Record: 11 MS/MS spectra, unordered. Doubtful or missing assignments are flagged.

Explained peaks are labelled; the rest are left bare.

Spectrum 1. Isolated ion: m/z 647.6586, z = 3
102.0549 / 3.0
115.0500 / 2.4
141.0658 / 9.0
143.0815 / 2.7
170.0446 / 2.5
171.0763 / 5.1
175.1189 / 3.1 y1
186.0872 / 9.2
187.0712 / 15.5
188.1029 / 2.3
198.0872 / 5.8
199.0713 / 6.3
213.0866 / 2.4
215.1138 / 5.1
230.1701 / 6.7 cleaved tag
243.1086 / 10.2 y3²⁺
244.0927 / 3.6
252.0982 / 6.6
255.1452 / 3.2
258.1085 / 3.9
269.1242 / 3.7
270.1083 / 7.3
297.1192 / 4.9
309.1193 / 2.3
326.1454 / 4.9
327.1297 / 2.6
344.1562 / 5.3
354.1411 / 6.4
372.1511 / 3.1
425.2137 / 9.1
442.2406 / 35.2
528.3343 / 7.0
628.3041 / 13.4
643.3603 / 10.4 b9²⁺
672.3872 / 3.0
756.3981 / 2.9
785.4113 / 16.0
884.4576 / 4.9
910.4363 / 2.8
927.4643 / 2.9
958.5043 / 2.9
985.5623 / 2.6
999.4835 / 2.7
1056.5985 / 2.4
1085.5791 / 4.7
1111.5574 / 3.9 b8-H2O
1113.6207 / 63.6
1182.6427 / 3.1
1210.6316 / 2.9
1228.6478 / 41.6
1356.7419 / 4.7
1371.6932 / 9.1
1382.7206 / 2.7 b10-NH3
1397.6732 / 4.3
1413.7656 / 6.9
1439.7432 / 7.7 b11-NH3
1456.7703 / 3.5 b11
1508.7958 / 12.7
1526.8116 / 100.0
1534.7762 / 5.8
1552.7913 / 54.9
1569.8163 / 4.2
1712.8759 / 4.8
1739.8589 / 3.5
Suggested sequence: [+229.1629]-YGFTFLGNRNGYM[+15.9949]R
Posterior probability: 0.60

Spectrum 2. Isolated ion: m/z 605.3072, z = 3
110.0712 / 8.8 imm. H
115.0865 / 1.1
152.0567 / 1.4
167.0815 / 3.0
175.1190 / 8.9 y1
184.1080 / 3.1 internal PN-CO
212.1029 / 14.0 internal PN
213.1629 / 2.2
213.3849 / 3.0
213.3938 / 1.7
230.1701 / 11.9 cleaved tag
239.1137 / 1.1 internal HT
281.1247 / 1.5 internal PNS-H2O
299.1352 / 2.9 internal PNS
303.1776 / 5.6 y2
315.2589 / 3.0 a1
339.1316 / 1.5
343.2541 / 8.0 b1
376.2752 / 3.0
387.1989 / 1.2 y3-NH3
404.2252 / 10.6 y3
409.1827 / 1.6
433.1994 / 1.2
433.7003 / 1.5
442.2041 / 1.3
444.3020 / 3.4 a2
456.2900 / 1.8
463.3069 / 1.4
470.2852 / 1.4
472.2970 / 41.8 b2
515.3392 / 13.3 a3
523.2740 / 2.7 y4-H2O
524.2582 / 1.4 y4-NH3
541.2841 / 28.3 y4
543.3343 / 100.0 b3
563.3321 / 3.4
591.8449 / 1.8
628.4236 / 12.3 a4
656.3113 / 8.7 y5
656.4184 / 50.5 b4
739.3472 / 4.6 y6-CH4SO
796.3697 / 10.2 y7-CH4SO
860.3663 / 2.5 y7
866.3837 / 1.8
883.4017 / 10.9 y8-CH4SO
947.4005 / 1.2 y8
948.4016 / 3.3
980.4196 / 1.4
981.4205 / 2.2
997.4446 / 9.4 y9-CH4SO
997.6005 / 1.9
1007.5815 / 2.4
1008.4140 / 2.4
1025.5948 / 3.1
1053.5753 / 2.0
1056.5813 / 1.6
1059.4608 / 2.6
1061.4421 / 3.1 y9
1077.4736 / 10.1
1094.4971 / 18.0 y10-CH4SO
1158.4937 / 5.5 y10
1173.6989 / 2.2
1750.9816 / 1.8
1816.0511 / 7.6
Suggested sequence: [+229.1629]-LEAIPNSGM[+15.9949]DHTQR
Posterior probability: 0.99

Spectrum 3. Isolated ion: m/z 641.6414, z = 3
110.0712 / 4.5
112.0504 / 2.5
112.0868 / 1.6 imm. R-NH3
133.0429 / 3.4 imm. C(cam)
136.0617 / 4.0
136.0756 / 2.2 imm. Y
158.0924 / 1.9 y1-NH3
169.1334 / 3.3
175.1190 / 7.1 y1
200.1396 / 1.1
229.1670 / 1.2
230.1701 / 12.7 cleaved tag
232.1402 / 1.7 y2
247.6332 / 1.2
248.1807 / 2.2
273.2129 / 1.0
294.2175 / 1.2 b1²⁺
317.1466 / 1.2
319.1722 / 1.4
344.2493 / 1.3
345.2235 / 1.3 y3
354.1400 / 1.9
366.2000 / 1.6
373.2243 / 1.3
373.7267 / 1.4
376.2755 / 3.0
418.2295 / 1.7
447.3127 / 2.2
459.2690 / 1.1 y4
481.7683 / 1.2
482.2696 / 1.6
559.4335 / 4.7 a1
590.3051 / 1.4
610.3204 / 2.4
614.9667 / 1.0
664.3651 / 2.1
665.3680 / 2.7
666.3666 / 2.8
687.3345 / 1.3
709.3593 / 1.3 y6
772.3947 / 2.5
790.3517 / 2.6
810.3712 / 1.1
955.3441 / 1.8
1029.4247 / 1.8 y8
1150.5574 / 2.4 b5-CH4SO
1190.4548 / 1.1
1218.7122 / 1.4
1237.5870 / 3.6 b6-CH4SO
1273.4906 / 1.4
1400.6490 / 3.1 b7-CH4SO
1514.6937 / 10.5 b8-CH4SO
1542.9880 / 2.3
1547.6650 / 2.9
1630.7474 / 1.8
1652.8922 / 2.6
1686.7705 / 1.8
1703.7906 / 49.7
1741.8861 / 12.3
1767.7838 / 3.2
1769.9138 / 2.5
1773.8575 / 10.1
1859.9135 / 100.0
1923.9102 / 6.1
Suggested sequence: [+229.1629]-K[+229.1629]M[+15.9949]C[+57.0215]C[+57.0215]C[+57.0215]SYNIGR
Posterior probability: 0.90

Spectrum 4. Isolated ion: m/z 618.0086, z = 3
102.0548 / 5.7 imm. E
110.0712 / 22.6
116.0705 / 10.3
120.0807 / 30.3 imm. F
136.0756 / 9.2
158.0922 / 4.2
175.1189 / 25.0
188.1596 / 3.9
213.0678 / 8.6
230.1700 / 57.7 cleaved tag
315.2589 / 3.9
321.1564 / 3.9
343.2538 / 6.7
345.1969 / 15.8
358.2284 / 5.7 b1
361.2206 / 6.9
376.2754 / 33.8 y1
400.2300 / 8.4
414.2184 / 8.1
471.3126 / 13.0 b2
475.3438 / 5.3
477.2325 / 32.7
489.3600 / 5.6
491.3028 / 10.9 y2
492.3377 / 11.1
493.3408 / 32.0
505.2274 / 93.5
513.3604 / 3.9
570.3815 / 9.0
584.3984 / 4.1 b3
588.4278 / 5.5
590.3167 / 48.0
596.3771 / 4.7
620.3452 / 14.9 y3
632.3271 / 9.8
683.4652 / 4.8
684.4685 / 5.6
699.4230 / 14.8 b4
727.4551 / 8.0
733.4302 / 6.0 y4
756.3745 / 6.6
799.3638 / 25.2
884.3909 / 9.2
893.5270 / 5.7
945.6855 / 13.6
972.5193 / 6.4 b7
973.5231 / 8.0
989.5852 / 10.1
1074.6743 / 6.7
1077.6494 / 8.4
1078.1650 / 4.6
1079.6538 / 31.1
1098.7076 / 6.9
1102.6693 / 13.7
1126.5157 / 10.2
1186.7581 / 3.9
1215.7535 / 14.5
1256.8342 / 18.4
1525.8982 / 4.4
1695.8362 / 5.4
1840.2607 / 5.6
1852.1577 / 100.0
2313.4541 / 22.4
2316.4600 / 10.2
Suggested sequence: [+229.1629]-QLLDSEGFLEDK[+229.1629]
Posterior probability: 0.90

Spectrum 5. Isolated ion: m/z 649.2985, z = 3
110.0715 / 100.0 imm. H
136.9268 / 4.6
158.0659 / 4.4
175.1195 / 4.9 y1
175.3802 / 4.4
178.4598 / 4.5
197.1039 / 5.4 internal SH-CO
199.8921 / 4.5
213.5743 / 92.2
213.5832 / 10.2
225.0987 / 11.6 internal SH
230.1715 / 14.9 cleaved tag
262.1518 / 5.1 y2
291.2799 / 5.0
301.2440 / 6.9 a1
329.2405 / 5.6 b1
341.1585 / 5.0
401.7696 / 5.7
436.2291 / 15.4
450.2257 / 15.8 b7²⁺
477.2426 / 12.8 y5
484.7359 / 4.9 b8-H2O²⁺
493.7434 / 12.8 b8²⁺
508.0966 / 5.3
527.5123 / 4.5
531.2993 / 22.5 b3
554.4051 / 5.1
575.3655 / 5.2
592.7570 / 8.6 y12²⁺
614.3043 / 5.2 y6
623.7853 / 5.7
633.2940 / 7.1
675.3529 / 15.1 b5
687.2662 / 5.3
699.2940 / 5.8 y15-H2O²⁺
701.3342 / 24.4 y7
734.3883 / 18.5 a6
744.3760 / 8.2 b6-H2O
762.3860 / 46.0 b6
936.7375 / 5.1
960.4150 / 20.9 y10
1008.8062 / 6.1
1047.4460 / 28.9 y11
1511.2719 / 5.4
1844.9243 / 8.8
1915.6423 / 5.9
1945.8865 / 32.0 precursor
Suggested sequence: [+229.1629]-VSDSGSHSGSDSHSGASR
Posterior probability: 0.99

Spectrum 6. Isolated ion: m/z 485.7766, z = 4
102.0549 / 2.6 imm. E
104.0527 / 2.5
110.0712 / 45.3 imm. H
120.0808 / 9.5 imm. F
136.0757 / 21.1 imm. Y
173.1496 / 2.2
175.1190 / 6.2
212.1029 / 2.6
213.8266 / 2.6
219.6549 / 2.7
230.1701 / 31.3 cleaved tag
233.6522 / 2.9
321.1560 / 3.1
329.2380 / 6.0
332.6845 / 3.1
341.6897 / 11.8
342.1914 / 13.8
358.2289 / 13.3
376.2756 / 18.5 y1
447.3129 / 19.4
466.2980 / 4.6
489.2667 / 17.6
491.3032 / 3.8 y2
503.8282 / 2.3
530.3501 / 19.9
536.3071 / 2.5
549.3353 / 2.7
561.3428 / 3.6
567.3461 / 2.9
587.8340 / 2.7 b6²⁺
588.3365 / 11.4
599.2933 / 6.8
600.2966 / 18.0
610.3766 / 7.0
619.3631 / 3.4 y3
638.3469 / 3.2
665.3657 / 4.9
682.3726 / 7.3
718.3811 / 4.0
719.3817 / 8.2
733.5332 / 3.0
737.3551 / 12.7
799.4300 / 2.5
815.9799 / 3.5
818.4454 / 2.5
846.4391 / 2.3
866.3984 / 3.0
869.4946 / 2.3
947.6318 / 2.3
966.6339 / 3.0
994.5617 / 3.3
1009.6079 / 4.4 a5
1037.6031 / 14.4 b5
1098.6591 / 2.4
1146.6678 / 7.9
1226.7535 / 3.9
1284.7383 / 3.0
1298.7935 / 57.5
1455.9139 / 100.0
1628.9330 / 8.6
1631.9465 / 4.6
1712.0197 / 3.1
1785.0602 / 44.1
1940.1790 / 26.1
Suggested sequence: [+229.1629]-YASEK[+229.1629]HFQDK[+229.1629]
Posterior probability: 0.99

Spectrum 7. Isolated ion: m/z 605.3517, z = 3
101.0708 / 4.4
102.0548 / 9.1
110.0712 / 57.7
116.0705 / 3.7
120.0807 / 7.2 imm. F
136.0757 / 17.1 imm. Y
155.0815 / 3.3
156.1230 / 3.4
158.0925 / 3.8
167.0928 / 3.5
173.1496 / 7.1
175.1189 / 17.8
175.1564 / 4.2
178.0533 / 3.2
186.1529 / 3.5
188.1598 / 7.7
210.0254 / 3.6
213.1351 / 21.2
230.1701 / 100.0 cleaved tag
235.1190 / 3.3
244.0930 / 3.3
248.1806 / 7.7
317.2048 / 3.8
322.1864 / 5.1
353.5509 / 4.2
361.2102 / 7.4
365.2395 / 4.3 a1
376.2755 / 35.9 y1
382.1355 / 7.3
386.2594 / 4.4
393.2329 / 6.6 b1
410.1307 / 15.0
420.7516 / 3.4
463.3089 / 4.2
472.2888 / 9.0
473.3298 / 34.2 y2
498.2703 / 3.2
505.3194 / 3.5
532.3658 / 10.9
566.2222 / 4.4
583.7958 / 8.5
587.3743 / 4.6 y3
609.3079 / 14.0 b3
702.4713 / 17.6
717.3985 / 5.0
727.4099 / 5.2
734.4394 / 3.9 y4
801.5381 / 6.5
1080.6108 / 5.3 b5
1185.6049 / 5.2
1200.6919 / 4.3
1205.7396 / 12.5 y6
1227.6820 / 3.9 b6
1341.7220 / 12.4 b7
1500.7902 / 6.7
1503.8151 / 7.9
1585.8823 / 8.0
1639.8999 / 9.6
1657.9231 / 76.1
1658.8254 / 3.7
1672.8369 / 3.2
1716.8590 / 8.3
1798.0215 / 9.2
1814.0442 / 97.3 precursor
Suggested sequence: [+229.1629]-YTDNK[+229.1629]FNPK[+229.1629]
Posterior probability: 0.99

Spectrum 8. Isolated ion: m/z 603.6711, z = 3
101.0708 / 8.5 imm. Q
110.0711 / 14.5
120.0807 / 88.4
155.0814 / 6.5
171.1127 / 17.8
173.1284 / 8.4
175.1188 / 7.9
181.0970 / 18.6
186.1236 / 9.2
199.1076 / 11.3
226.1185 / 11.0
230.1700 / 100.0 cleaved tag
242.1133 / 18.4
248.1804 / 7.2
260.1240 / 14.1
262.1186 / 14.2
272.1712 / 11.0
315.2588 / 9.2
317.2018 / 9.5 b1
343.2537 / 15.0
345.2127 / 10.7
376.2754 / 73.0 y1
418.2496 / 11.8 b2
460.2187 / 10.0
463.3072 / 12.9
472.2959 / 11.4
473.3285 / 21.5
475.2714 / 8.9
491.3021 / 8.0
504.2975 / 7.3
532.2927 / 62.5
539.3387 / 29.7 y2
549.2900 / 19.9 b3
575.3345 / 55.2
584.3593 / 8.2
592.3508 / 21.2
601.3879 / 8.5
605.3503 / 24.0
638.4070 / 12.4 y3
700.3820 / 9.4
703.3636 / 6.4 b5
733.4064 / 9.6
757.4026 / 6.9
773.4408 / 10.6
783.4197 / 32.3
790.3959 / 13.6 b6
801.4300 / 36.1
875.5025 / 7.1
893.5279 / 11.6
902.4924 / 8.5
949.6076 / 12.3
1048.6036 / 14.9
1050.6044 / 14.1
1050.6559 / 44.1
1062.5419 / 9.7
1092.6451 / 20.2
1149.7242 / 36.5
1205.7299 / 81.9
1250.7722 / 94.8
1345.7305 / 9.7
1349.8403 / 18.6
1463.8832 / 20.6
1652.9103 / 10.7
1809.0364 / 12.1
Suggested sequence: [+229.1629]-STMPGSVGPQVYK[+229.1629]
Posterior probability: 0.90

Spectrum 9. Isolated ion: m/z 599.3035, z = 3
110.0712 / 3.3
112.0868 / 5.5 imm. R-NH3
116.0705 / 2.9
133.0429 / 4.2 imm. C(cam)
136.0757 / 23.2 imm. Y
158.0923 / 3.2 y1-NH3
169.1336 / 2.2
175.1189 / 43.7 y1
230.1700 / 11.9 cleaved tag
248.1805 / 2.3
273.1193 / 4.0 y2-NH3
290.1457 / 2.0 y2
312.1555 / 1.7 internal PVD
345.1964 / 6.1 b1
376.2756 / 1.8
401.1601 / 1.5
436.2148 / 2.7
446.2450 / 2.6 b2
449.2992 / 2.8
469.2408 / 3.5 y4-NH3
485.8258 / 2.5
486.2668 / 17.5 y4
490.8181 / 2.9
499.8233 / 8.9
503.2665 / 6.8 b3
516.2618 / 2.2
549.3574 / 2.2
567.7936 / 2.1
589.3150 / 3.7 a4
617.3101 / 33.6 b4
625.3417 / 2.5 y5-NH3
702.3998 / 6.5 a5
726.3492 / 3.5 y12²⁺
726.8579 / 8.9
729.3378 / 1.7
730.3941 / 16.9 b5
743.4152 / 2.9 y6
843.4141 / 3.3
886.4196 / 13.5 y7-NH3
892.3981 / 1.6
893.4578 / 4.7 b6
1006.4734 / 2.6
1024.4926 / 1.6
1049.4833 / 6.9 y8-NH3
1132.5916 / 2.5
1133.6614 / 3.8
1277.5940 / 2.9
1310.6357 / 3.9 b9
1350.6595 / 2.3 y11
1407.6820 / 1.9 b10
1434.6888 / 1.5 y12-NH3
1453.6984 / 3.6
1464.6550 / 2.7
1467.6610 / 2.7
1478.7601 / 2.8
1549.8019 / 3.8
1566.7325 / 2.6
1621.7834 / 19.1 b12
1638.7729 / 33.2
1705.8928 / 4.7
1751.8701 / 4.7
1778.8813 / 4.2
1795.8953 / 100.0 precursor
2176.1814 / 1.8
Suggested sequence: [+229.1629]-DTGNLYC[+57.0215]TRPVDR
Posterior probability: 0.99

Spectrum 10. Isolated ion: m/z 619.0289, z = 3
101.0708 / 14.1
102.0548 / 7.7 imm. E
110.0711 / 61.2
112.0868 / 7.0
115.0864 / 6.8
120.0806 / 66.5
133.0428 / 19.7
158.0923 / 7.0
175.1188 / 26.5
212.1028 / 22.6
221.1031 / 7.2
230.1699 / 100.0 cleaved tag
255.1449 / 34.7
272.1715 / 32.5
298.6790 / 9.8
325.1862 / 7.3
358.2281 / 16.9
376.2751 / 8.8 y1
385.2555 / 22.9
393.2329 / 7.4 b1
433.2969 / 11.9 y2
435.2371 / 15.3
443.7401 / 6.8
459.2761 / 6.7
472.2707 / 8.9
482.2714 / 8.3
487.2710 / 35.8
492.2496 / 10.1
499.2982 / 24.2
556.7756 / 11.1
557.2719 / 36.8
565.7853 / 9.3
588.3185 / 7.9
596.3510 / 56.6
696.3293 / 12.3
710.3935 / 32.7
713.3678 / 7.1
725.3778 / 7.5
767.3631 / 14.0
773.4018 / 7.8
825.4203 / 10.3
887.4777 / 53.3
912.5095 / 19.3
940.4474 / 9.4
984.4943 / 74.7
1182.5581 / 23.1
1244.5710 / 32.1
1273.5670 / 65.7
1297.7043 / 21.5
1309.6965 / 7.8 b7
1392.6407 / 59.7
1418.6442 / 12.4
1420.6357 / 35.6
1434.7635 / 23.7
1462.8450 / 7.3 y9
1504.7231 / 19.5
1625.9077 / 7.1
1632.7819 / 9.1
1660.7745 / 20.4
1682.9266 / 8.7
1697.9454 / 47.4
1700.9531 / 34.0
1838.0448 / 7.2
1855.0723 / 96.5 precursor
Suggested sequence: [+229.1629]-YMEANK[+229.1629]NIGK[+229.1629]
Posterior probability: 0.90

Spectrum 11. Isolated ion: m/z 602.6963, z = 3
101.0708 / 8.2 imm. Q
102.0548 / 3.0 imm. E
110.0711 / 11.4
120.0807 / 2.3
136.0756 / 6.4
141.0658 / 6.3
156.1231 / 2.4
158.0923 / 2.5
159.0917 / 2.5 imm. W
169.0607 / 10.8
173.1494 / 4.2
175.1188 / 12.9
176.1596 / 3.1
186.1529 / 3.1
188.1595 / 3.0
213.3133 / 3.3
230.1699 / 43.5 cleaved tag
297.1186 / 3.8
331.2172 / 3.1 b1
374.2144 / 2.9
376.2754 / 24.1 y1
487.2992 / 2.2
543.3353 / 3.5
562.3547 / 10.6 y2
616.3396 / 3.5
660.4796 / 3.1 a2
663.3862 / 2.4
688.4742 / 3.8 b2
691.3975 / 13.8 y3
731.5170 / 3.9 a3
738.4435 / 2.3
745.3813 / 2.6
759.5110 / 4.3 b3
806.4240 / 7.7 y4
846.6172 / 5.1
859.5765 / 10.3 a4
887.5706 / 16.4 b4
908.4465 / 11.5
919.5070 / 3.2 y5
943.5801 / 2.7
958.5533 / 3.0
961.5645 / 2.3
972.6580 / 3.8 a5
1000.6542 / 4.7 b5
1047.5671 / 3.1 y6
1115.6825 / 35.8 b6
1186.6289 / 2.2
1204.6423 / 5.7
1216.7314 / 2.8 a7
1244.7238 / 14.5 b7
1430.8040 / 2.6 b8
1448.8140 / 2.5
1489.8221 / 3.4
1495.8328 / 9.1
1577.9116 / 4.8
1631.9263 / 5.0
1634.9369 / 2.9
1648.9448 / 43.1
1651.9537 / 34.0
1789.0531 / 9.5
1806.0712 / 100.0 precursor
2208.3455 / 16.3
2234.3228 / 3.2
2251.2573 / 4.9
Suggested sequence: [+229.1629]-TK[+229.1629]AQLDEWK[+229.1629]
Posterior probability: 0.99

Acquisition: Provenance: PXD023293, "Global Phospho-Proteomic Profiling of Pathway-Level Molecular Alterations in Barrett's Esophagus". The analysed material came from Homo sapiens. Digestion of the proteins employed trypsin. The peptides were measured on Q Exactive HF-X. Processing: isotope clusters collapsed and converted to charge 1; other peaks left as measured.